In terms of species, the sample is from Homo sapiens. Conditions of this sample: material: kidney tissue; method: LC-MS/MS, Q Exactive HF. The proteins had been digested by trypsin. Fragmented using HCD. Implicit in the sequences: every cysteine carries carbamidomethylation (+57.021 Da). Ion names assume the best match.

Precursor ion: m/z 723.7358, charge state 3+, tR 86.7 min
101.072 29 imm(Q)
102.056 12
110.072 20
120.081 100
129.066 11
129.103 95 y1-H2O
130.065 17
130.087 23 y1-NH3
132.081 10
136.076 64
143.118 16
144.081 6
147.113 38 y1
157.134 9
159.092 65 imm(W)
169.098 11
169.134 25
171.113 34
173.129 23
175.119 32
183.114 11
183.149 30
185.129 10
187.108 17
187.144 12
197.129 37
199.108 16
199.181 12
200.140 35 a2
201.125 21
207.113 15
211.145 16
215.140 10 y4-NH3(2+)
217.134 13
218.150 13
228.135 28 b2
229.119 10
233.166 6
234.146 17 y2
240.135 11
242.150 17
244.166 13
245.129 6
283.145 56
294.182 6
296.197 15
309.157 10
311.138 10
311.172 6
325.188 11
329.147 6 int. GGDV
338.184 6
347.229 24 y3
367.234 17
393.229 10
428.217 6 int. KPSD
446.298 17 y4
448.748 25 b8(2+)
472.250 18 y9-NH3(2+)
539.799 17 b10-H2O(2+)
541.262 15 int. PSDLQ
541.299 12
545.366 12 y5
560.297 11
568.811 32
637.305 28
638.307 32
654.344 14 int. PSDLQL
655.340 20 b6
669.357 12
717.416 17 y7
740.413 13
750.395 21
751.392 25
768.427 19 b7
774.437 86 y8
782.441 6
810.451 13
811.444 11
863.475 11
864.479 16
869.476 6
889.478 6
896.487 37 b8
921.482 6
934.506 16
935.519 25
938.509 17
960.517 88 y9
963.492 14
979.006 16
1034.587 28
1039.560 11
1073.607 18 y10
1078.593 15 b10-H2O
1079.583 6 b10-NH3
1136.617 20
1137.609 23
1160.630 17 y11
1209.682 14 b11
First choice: NLKPSDLQLSLWGGDVVLSK
ID confidence: very high, 99%
Theoretical neutral mass: 2168.1841 Da | Source protein: Intermembrane lipid transfer protein VPS13B (VPS13B, Q7Z7G8) | Residues: 20-39 | Species: Homo sapiens | Neutral mass: 2168.186 Da | Order taken from the database: N1-L2, K3-D6, G14-D15